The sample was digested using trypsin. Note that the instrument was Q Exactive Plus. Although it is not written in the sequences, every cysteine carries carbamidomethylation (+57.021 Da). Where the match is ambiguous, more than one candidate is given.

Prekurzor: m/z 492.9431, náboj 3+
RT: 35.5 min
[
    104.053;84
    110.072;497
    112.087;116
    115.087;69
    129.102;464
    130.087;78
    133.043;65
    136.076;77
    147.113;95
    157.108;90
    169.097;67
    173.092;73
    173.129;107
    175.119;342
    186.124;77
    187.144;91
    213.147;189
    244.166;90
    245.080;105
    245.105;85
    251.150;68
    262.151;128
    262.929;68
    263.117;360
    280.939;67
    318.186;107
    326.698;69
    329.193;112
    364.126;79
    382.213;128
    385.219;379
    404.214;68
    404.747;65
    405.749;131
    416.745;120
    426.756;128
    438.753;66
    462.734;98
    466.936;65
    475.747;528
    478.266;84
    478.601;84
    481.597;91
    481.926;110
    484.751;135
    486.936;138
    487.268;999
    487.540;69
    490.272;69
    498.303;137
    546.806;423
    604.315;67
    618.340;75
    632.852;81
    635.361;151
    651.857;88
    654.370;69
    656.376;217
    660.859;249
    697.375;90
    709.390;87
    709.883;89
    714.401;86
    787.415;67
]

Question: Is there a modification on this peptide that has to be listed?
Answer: No, none.

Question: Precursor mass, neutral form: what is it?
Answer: Computed: 1475.807 Da. Method: (m/z − 1.00728) × 3.

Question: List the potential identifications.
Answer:
1) RLDIHQGTARPGR - 99%

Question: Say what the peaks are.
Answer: 175.119 y1, 329.193 y3, 714.401 y7, 546.806 y10^2+, 604.315 y11^2+, 660.859 y12^2+, 385.219 b3, 498.303 b4, 635.361 b5, 318.186 b5^2+, 382.213 b6^2+, 651.857 b12^2+, 157.108 y1-H2O, 697.375 y7-NH3, 618.340 b5-NH3, 486.936 precursor-H2O^3+, 487.268 precursor-NH3^3+, 173.092 internal-TA, 251.150 internal-IH, 110.072 imm. H, 112.087 imm. R-NH3

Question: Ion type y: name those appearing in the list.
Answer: y1, y3, y7, y10, y11 and y12.

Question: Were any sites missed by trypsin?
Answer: n = 1; after R1.